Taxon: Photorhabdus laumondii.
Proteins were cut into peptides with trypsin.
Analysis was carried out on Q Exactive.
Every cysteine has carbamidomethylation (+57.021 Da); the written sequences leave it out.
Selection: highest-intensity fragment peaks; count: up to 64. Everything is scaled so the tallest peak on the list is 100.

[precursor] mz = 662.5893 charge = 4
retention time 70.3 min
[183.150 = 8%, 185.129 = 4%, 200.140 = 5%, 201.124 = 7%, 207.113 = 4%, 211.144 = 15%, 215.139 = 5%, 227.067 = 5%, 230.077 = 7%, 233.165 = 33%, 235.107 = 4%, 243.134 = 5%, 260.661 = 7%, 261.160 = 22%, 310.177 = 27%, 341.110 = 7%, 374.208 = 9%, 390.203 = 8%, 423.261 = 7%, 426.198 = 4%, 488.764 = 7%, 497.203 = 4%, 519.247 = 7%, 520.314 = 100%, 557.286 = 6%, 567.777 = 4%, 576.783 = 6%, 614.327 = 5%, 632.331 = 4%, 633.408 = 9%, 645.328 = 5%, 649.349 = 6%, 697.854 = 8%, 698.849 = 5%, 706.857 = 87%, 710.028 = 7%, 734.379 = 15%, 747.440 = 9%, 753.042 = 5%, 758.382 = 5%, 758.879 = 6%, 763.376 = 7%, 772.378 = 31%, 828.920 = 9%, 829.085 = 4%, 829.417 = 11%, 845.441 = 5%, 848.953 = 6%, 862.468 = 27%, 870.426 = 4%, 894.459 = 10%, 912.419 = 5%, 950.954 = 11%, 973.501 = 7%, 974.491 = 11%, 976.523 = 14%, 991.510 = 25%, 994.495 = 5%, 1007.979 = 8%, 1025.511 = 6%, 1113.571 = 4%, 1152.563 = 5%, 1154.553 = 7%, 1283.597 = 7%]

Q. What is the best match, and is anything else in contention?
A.
1) FLEELDKHTLADMIEDNIPLYK (confidence 99%)

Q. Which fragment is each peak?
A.
ion	m/z
y4	520.314
b12(2+)	706.857
a2	233.165
b13(2+)	772.378
y2	310.177
y7	862.468
y8	991.510
b2	261.160
internal-IP	211.144
b16(2+)	950.954
b14(2+) M+1	829.417
y8-NH3	974.491
y6	747.440
b14(2+)	828.920
internal-PLY	374.208
internal-IP-CO	183.150
b17(2+)	1007.979
b3	390.203
b12-H2O(2+)	697.854
b4	519.247
internal-DN	230.077
y8-H2O	973.501
b13-H2O(2+)	763.376
y4(2+)	260.661
y3	423.261
b11(2+)	649.349
b9(2+)	557.286
internal-TL	215.139
internal-LE	243.134
y7-NH3	845.441
b8-H2O	994.495
b5	632.331
internal-LA	185.129